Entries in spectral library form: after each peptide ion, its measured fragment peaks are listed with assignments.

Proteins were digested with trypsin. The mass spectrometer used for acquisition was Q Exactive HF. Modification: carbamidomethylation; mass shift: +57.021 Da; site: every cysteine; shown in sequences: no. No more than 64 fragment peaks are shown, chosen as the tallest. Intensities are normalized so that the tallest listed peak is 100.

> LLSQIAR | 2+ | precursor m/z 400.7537
100.112	2	?
114.092	15	?
136.076	2	?
140.107	3	?
143.118	6	?
147.113	2	?
158.093	1	y1-NH3
171.113	2	?
175.119	15	y1
185.165	44	?
199.180	32	a2
201.124	6	?
216.098	11	?
227.175	6	b2
229.129	1	y2-NH3
240.207	44	?
241.191	7	?
246.156	3	y2
257.197	6	?
258.218	13	?
284.197	1	?
314.244	49	?
323.089	30	?
329.182	5	internal-LSQ
342.211	1	y3-NH3
359.240	8	y3
420.208	4	?
421.164	1	?
470.270	1	y4-NH3
479.204	17	?
487.298	6	y4
513.125	1	?
519.278	5	?
572.323	1	?
574.330	100	y5
584.321	2	?
632.361	3	?
669.399	3	y6-H2O
687.414	24	y6
801.282	62	?
885.557	1	?
Assignment confidence: confident

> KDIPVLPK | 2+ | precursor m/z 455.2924
101.108	6	a1
110.071	3	?
115.087	2	?
116.071	2	?
120.081	25	?
129.102	52	y1-H2O
129.113	2	?
130.086	6	y1-NH3
136.076	3	?
140.107	9	?
143.119	6	?
144.065	2	?
147.113	24	y1
154.050	2	?
169.134	7	internal-PV-CO
171.078	2	?
171.113	3	?
174.566	2	?
175.119	9	?
189.087	2	?
197.129	26	internal-PV
197.163	2	?
209.092	3	?
211.144	2	internal-IP
219.150	3	?
226.119	6	b2-H2O
226.155	19	y2-H2O
227.102	11	b2-NH3
233.165	3	?
244.131	8	b2
244.166	100	y2
272.646	2	?
279.134	2	?
310.212	33	internal-IPV
321.173	4	?
322.183	2	?
326.172	4	internal-DIP
339.202	8	b3-H2O
340.190	3	b3-NH3
341.180	2	?
353.194	2	?
357.208	18	b3
357.251	9	y3
371.203	3	?
397.243	2	?
423.301	2	?
425.238	11	internal-DIPV
446.783	2	parent-NH3 2+
470.300	3	?
507.314	4	?
519.251	2	?
536.308	4	b5-NH3
538.322	2	?
544.284	12	?
553.368	38	y5
600.310	3	?
616.297	2	?
638.424	5	a6
641.332	20	?
645.377	4	?
664.310	2	?
666.423	24	b6
693.431	8	?
781.479	18	y7
Assignment confidence: confident